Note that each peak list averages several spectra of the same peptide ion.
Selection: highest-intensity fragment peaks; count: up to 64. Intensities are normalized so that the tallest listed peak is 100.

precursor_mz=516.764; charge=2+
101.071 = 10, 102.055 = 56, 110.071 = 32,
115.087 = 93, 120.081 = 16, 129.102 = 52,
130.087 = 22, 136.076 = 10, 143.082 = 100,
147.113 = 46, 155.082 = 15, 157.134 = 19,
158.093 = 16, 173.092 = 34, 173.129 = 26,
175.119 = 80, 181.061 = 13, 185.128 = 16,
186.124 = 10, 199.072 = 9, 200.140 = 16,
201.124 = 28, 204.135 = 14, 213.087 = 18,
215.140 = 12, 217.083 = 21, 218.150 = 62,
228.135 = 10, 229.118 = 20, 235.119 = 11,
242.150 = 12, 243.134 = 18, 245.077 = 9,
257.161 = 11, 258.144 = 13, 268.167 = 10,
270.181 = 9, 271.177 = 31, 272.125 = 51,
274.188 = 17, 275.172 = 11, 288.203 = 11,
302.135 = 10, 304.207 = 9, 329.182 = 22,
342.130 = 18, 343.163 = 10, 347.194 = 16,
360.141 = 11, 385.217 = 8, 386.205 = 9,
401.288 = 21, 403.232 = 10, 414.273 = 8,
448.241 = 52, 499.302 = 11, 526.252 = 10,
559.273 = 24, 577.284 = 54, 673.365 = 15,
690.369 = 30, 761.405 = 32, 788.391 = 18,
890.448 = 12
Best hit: AAEAIETEAK
Match probability: 99%
PTMs: none | Chemical formula: C43H73N11O18 | Share of listed intensity explained: 59% | Order not shown by the fragments: none
Assignments:
147.11 y_1
218.15 y_2
347.19 y_3
448.24 y_4
577.28 y_5
690.37 y_6
761.41 y_7
890.45 y_8
143.08 b_2
272.13 b_3
343.16 b_4
129.10 y_1-H2O
130.09 y_1-NH3
200.14 y_2-H2O
201.12 y_2-NH3
329.18 y_3-H2O
559.27 y_5-H2O
115.09 a_2
157.13 int. AI-CO
185.13 int. AI
215.14 int. IE-CO
243.13 int. IE
302.14 int. TEA
342.13 int. ETE-H2O
360.14 int. ETE
102.06 Imm-E

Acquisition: Sample organism: Escherichia coli. MS/MS fragmentation: HCD.